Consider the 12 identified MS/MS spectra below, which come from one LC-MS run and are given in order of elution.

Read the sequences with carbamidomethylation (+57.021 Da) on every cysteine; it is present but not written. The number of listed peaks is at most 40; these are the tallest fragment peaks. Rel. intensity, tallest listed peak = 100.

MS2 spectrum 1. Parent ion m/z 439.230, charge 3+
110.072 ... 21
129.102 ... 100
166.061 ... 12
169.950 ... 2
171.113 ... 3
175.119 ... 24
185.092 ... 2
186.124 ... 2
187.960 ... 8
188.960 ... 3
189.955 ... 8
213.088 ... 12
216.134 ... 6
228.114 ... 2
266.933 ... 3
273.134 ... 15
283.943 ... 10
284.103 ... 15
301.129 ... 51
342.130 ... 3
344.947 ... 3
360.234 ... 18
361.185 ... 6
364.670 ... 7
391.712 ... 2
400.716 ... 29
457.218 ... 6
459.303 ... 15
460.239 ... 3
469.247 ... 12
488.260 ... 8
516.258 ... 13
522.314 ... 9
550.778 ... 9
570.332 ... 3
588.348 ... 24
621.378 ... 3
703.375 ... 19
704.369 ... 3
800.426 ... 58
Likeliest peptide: SKYHPDEVGKR [0.99]
Annotated peaks: 110.072 -> imm. H; 175.119 -> y1; 185.092 -> PD-CO internal; 186.124 -> GK internal; 213.088 -> PD internal; 216.134 -> b2; 273.134 -> YH-CO internal; 301.129 -> YH internal; 342.130 -> PDE internal; 360.234 -> y3; 361.185 -> b3-H2O; 364.670 -> b6^2+; 391.712 -> y7-H2O^2+; 400.716 -> y7^2+; 459.303 -> y4; 460.239 -> y8-H2O^2+; 469.247 -> y8^2+; 488.260 -> a4; 516.258 -> b4; 550.778 -> y9^2+; 570.332 -> y5-H2O; 588.348 -> y5; 703.375 -> y6; 800.426 -> y7

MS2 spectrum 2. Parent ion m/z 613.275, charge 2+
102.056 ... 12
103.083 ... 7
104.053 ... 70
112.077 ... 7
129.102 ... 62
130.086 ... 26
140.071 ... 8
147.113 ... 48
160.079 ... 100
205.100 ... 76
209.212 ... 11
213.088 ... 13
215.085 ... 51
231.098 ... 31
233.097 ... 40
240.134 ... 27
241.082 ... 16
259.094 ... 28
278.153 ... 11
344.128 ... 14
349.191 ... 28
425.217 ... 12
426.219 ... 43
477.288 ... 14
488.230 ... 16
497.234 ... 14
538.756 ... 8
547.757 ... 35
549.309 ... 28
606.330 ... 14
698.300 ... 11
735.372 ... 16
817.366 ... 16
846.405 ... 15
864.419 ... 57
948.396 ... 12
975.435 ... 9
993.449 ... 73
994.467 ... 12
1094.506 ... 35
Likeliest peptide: MTEEEEKAMK [0.99]
Annotated peaks: 102.056 -> imm. E; 104.053 -> imm. M; 129.102 -> y1-H2O; 130.086 -> y1-NH3; 147.113 -> y1; 205.100 -> a2; 213.088 -> TE-H2O internal; 215.085 -> b2-H2O; 231.098 -> TE internal; 233.097 -> b2; 241.082 -> EE-H2O internal; 259.094 -> EE internal; 278.153 -> y2; 344.128 -> b3-H2O; 349.191 -> y3; 477.288 -> y4; 488.230 -> y8-H2O^2+; 497.234 -> y8^2+; 538.756 -> y9-H2O^2+; 547.757 -> y9^2+; 606.330 -> y5; 735.372 -> y6; 846.405 -> y7-H2O; 864.419 -> y7; 948.396 -> b8; 975.435 -> y8-H2O; 993.449 -> y8; 1094.506 -> y9

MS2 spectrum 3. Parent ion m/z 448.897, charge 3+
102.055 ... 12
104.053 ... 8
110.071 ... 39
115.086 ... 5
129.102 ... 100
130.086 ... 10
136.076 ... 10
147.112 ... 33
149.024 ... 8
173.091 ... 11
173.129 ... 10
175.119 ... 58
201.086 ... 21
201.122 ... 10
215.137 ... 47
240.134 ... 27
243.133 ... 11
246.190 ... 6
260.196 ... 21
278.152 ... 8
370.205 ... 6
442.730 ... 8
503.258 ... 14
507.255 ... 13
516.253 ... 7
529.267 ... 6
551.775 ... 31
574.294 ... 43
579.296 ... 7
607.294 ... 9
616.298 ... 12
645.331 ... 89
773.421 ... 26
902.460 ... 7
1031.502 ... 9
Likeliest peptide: IEAEEKAAAQER [0.99]
Annotated peaks: 102.055 -> imm. E; 173.091 -> EA-CO internal; 175.119 -> y1; 201.086 -> EA internal; 215.137 -> a2; 243.133 -> b2; 442.730 -> y8-H2O^2+; 503.258 -> y4; 507.255 -> y9-H2O^2+; 516.253 -> y9^2+; 551.775 -> y10^2+; 574.294 -> y5; 607.294 -> y11-H2O^2+; 616.298 -> y11^2+; 645.331 -> y6; 773.421 -> y7; 902.460 -> y8; 1031.502 -> y9

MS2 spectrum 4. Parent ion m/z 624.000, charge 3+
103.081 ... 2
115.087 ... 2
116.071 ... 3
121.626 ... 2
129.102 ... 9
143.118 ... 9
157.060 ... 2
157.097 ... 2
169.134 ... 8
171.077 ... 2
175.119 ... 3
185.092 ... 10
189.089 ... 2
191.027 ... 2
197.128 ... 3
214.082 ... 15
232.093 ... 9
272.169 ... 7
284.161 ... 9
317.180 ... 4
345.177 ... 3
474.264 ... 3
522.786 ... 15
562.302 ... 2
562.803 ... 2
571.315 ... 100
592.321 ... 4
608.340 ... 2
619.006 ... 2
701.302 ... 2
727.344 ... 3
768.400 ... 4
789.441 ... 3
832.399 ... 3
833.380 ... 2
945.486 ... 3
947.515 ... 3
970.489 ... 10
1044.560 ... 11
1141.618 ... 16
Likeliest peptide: SSGLSTPVPPSAGHLAHVR [0.90]
Annotated peaks: 157.060 -> b2-H2O; 157.097 -> PS-CO internal; 169.134 -> PV-CO internal; 171.077 -> ST-H2O internal; 175.119 -> y1; 185.092 -> PS internal; 189.089 -> ST internal; 197.128 -> PV internal; 214.082 -> b3-H2O; 232.093 -> b3; 317.180 -> a4; 345.177 -> b4; 474.264 -> y9^2+; 522.786 -> y10^2+; 562.302 -> y11-H2O^2+; 562.803 -> y11-NH3^2+; 571.315 -> y11^2+; 789.441 -> y7; 947.515 -> y9; 1044.560 -> y10; 1141.618 -> y11

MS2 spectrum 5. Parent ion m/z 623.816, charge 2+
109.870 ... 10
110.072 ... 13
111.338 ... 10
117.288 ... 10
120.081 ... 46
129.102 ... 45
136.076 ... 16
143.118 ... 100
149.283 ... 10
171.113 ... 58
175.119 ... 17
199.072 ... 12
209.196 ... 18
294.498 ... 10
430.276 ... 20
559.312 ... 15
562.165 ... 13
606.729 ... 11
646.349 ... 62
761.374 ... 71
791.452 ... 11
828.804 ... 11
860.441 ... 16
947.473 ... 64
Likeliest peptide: GLESVDSEALAR [0.99]
Annotated peaks: 143.118 -> a2; 171.113 -> b2; 175.119 -> y1; 430.276 -> y4; 559.312 -> y5; 646.349 -> y6; 761.374 -> y7; 860.441 -> y8; 947.473 -> y9

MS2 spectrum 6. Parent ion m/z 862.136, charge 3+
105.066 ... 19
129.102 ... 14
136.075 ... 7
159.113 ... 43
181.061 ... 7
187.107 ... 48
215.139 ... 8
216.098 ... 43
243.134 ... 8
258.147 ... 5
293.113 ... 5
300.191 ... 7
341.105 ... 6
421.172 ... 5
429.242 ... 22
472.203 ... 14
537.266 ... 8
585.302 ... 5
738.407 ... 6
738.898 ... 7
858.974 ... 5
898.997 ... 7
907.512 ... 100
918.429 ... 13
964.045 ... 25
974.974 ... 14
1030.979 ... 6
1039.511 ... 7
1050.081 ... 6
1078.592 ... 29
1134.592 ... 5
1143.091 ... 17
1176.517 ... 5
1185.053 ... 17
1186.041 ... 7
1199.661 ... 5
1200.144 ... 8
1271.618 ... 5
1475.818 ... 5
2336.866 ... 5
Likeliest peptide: SVLEGGDIPLQGLSGLKRPSSSASTK [0.90]
Annotated peaks: 129.102 -> y1-H2O; 159.113 -> a2; 187.107 -> b2; 215.139 -> LE-CO internal; 243.134 -> LE internal; 258.147 -> GLS internal; 300.191 -> b3; 429.242 -> b4; 738.407 -> y15^2+; 858.974 -> y17^2+; 898.997 -> y18-NH3^2+; 907.512 -> y18^2+; 964.045 -> y19^2+; 1050.081 -> y21^2+; 1078.592 -> y22^2+; 1134.592 -> y23-NH3^2+; 1143.091 -> y23^2+; 1199.661 -> y24^2+; 1475.818 -> y15

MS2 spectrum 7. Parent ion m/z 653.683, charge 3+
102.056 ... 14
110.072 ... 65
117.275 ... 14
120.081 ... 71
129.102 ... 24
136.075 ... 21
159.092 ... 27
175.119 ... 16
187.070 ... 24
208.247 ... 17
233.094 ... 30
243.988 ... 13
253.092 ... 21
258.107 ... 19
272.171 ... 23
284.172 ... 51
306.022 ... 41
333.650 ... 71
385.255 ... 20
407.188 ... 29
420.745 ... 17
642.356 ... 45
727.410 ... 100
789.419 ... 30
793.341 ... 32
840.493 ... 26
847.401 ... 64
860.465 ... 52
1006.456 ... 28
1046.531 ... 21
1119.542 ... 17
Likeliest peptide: DHSPQLDVNLLGSSVIHK [0.90]
Annotated peaks: 110.072 -> imm. H; 129.102 -> y1-H2O; 253.092 -> b2; 284.172 -> y2; 420.745 -> y8^2+; 727.410 -> y7; 793.341 -> b7; 840.493 -> y8; 1006.456 -> b9; 1119.542 -> b10

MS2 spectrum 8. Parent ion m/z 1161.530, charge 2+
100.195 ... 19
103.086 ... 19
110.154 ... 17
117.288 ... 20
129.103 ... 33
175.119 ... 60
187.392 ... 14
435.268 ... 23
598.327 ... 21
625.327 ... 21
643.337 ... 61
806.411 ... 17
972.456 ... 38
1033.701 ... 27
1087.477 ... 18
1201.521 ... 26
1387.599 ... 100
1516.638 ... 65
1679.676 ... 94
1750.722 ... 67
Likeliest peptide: SALGDKAYEWNDNEMYLFR [0.99]
Annotated peaks: 175.119 -> y1; 435.268 -> y3; 598.327 -> y4; 625.327 -> b7-H2O; 643.337 -> b7; 972.456 -> y7; 1087.477 -> y8; 1201.521 -> y9; 1387.599 -> y10; 1516.638 -> y11; 1750.722 -> y13

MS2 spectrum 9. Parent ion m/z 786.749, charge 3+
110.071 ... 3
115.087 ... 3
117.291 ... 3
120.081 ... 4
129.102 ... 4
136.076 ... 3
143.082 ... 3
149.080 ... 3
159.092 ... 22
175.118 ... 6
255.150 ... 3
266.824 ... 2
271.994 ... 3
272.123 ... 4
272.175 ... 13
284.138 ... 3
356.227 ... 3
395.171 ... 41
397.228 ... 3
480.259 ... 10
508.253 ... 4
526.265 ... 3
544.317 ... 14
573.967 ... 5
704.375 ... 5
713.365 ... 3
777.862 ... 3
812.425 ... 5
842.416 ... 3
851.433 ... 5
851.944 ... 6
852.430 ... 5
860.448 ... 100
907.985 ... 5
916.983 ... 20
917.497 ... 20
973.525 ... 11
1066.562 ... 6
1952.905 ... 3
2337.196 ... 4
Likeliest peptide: EPWLLPSQHNDIIRDALGQR [0.90]
Annotated peaks: 110.071 -> imm. H; 159.092 -> imm. W; 175.118 -> y1; 284.138 -> PW internal; 395.171 -> b3-H2O; 508.253 -> b4-H2O; 526.265 -> b4; 544.317 -> y5; 704.375 -> y12^2+; 851.433 -> y15-H2O^2+; 851.944 -> y15-NH3^2+; 860.448 -> y15^2+; 907.985 -> y16-H2O^2+; 916.983 -> y16^2+; 973.525 -> y17^2+; 1066.562 -> y18^2+

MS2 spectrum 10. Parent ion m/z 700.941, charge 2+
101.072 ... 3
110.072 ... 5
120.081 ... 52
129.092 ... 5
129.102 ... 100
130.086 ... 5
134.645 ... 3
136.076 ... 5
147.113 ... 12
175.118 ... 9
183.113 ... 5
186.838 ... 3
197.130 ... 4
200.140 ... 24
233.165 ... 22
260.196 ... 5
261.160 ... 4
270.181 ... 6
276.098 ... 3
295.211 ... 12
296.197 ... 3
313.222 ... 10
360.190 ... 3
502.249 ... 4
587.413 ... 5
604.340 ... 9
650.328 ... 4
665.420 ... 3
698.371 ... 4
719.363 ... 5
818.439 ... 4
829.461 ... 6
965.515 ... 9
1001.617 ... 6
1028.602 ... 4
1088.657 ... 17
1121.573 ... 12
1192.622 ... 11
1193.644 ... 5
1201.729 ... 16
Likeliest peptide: AKLSSDVLTLLIK [0.99]
Annotated peaks: 129.102 -> y1-H2O; 130.086 -> y1-NH3; 147.113 -> y1; 183.113 -> b2-NH3; 200.140 -> b2; 260.196 -> y2; 295.211 -> b3-H2O; 296.197 -> b3-NH3; 313.222 -> b3; 587.413 -> y5; 665.420 -> y12^2+; 1001.617 -> y9; 1028.602 -> b10; 1088.657 -> y10; 1201.729 -> y11

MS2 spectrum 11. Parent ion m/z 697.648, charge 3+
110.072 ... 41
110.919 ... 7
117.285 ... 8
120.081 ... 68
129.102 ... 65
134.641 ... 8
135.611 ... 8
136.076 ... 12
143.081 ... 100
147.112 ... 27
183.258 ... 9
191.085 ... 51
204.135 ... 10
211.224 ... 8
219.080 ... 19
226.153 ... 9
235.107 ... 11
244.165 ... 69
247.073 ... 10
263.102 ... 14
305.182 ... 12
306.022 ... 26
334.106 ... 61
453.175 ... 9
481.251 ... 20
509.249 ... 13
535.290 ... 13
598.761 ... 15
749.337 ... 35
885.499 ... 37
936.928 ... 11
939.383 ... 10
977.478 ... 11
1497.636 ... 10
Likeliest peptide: SMDFIGMIKECDESGFPK [0.90]
Annotated peaks: 120.081 -> imm. F; 129.102 -> y1-H2O; 147.112 -> y1; 191.085 -> a2; 219.080 -> b2; 226.153 -> y2-H2O; 235.107 -> DF-CO internal; 244.165 -> y2; 247.073 -> MD internal; 263.102 -> DF internal; 334.106 -> b3; 535.290 -> y5; 598.761 -> y10^2+; 749.337 -> y13^2+; 936.928 -> y16^2+; 939.383 -> y8

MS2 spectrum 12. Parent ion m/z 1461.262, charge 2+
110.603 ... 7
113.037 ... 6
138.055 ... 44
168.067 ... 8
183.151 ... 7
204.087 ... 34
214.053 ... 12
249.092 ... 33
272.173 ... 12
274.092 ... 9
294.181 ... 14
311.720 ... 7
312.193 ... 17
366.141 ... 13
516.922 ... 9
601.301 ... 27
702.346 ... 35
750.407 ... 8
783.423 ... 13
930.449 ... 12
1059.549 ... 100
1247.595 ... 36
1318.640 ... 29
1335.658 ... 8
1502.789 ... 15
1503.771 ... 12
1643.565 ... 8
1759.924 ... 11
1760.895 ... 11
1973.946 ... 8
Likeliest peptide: TM(ox)PLTSTSLTIGSLALAGMPFLTGFYSK [0.90]
Annotated peaks: 249.092 -> b2; 294.181 -> PLT-H2O internal; 312.193 -> PLT internal; 601.301 -> y5; 702.346 -> y6; 930.449 -> b9-H2O; 1059.549 -> y9; 1247.595 -> y11; 1318.640 -> y12; 1502.789 -> y14; 1759.924 -> y17

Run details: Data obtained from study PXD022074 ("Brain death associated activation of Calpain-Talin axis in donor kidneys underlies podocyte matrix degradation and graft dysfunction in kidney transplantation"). Taxon: Homo sapiens. Experimental condition: run type: fraction series; material: kidney cortex biopsy, pooled; fraction: gel slice 07. Enzyme used for proteolysis: trypsin. For these measurements the instrument was Q Exactive HF.